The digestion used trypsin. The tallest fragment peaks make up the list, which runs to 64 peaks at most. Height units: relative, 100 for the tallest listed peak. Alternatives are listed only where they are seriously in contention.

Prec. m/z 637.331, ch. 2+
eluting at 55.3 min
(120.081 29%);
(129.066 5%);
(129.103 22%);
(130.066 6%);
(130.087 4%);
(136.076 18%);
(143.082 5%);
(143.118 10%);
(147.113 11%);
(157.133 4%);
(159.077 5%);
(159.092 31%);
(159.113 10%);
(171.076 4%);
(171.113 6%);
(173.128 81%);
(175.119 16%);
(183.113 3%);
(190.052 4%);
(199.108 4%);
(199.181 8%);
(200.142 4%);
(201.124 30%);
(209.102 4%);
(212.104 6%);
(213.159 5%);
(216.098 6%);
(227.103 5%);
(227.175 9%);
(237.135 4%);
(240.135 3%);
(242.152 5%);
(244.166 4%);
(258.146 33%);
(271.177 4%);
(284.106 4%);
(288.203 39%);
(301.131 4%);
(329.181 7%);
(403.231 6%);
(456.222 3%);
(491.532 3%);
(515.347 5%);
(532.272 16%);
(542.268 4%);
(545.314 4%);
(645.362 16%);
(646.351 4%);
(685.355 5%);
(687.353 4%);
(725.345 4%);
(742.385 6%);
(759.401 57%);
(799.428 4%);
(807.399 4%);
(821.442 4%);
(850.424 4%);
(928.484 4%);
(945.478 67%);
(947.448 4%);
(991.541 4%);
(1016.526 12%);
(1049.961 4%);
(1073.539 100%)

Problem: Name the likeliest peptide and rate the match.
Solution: SLGAWNLEN[+0.9840]LR, 99%

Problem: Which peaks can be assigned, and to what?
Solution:
- internal-GA, 129.07
- internal-LG-CO, 143.12
- imm. W, 159.09
- internal-LG, 171.11
- a2, 173.13
- y1, 175.12
- b2-H2O, 183.11
- b2, 201.12
- b3-H2O, 240.14
- internal-LGA, 242.15
- b3, 258.15
- y2-NH3, 271.18
- y2, 288.20
- internal-WN, 301.13
- b4, 329.18
- y3, 403.23
- y4, 532.27
- y5, 645.36
- b7, 742.39
- y6, 759.40
- y7, 945.48
- y8, 1016.53
- y9, 1073.54

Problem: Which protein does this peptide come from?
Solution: Nestin (NES, P48681), residues 894 to 904.

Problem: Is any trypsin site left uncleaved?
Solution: Zero.

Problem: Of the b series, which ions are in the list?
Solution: b2, b3, b4 and b7.

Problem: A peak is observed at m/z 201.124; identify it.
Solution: For m/z 201.124, the assignment is b2: the first 2 residues (SL), charge 1+.